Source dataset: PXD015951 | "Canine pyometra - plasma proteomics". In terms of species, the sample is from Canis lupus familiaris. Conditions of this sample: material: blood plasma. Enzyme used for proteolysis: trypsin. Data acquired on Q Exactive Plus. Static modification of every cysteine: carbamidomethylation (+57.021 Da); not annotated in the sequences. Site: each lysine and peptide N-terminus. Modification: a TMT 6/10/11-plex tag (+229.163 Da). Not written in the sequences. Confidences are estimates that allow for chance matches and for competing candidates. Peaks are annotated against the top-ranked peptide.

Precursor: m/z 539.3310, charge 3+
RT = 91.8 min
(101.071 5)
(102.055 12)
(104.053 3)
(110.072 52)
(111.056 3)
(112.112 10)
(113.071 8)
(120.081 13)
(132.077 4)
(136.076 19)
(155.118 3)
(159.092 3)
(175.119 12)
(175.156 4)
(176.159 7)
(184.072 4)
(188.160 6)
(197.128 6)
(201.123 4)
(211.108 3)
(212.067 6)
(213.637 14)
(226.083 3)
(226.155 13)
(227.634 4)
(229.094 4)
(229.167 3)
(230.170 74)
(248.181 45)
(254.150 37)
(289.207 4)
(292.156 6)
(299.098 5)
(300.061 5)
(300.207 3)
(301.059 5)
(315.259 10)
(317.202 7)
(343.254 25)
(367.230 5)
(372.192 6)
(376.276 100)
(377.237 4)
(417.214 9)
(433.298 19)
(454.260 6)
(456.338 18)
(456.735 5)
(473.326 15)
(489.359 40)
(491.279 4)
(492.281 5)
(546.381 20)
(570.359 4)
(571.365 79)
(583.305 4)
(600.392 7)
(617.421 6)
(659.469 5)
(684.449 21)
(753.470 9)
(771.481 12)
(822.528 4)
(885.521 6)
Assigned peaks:
- 376.276: y1+
- 489.359: y2+
- 617.421: y3+
- 343.254: b1+
- 456.338: b2+
- 571.365: b3+
- 684.449: b4+
- 771.481: b5+
- 885.521: b6+
- 600.392: y3-NH3+
- 753.470: b5-H2O+
- 315.259: a1+
- 101.071: immonium Q
- 230.170: whole tag
Suggested sequence: ILDLSNNQLK
Reliability: 0.99
Mods: only the fixed ones | Elemental formula: C66[13C]8H128N16[15N]2O21 | Monoisotopic mass: 1614.9711 Da | Bonds covered: 9 of 9 | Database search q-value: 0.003 | Precursor neutral mass: 1614.971 Da